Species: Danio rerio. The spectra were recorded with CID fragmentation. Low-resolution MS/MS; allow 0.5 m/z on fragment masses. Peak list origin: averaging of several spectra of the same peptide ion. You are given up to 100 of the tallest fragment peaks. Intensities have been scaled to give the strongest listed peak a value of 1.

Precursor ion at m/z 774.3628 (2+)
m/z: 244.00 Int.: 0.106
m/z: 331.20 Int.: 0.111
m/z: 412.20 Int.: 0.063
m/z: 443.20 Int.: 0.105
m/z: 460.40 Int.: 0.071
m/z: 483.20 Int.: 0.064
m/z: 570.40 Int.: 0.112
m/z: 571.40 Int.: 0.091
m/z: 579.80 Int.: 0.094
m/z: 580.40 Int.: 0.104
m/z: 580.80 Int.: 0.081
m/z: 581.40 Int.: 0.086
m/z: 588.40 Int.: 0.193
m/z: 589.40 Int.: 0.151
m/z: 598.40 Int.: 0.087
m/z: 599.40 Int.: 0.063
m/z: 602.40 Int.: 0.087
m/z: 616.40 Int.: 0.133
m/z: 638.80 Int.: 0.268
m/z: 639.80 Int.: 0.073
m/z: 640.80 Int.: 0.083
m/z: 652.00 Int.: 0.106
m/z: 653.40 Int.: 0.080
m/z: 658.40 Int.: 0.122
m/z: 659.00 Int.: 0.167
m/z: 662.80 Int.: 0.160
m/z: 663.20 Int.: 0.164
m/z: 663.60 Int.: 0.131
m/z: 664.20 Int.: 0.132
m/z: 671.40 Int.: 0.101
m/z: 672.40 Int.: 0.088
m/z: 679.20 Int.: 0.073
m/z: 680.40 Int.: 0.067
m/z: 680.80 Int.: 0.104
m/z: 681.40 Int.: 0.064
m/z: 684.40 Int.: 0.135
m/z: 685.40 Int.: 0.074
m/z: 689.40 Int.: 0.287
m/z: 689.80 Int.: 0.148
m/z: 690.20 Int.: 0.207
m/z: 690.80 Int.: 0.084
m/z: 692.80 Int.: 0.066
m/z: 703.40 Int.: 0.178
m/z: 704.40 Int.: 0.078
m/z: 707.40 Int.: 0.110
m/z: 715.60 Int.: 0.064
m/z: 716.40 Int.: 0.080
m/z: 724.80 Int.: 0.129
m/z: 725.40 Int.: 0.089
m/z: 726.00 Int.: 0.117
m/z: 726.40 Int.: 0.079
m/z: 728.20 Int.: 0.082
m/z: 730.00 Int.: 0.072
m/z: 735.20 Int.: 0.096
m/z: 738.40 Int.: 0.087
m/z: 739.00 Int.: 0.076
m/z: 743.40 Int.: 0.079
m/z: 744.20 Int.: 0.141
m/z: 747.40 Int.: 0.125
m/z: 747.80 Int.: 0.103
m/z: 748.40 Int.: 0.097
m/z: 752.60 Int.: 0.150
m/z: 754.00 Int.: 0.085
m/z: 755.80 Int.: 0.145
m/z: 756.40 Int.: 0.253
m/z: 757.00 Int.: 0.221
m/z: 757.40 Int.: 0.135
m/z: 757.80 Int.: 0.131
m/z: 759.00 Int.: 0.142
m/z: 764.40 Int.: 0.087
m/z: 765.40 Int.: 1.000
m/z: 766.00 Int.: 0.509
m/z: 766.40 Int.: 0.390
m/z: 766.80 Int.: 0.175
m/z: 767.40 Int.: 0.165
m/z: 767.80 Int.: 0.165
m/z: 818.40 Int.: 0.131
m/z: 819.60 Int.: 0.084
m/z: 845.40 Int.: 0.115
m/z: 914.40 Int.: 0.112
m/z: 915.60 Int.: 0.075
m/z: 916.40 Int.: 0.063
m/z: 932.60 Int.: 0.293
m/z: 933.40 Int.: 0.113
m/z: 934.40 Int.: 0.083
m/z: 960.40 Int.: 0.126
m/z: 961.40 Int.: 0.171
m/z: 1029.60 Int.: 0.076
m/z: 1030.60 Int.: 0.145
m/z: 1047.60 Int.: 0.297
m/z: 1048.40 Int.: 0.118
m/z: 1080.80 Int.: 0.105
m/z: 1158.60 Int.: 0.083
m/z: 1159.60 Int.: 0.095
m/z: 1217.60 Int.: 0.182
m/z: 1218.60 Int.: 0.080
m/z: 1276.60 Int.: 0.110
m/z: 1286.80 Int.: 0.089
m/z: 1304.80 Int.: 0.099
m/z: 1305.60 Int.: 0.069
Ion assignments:
y3 331.20
y4 460.40
y6 703.40
y7 818.40
y8 932.60
y9 1047.60
y11 1276.60
y11^2 638.80
y12^2 689.40
b6 616.40
b8 845.40
b9 960.40
b11 1217.60
y5-H2O 570.40
y9-H2O 1029.60
y10-NH3 1158.60
b5-H2O 483.20
b6-H2O 598.40
y5 or a6 588.40
precursor-H2O^2 765.40
y6+i 704.40
y7+i 819.60
y8+i 933.40
y9+i 1048.40
b11+i 1218.60
Interpretation: VATTQDNDDKESPK (confident, 99%)
Modifications: none
Elemental formula: C62H102N18O28
Calculated mass: 1546.7111 Da
Bond coverage: 9 of 13
Residues the ladder does not order: V1-A2, T4-Q5, S12-K14